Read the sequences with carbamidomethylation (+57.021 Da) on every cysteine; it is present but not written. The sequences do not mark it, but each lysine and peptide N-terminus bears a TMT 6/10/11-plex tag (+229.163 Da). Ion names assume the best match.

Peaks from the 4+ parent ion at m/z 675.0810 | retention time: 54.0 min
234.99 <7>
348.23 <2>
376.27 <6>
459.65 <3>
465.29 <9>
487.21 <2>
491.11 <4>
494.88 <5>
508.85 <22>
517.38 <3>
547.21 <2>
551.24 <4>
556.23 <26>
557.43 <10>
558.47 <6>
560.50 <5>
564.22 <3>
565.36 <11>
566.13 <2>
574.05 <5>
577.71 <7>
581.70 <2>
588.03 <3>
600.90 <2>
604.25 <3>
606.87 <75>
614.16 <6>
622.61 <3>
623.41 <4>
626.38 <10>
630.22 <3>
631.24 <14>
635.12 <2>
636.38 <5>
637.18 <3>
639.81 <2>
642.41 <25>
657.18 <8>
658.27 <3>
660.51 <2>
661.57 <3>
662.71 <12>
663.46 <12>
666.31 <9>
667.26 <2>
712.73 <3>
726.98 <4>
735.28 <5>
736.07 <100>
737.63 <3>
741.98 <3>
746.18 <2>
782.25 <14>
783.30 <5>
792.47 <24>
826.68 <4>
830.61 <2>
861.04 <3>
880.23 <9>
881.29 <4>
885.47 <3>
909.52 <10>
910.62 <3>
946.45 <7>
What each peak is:
465.29,y6++
487.21,b2
508.85,b7-H3PO4++
556.23,b3-H3PO4
557.43,b3-H3PO4 isotope
565.36,b8-H3PO4++
606.87,y14+++
626.38,a3
662.71,b9++
736.07,y11++
782.25,b5-H3PO4
783.30,b5-H3PO4 isotope
861.04,y13++
880.23,b5
881.29,b5 isotope
909.52,y14++
Best candidate: EQS(ph)PEPHLPEEGEGGKPWR
Assignment confidence: near certain
Modified residues: phosphorylation on S3; Chemical formula: C110[13C]8H180N29[15N]2O39P; Theoretical neutral mass: 2696.3001 Da; Bonds covered: 6 of 18; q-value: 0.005; Taxon: Homo sapiens; Measured neutral mass: 2696.295 Da; Order not fixed by the main ion series: E1-Q2, S3-E5, H7-L8, E10-E13, G14-R19

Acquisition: The sample originates from Homo sapiens. Recorded for this sample: strain: HEK293T; material: cells; extract: phosphopeptide enrichment (Fe-NTA); fraction: 4. Digestion: trypsin. Acquisition details: instrument Orbitrap Fusion Lumos, fragmentation CID. Expect fragment mass errors of up to 0.5 m/z.